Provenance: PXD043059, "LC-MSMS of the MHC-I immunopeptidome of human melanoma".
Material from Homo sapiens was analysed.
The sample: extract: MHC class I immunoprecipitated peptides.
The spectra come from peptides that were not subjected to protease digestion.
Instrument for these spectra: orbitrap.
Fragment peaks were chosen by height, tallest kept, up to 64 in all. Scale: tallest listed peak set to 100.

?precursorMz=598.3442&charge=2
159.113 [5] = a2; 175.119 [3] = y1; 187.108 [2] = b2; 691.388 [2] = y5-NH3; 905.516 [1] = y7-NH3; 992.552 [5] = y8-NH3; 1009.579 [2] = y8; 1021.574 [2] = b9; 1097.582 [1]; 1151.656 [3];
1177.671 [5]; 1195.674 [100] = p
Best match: SVSTITRIYR 60%
Measured neutral mass: 1194.674 Da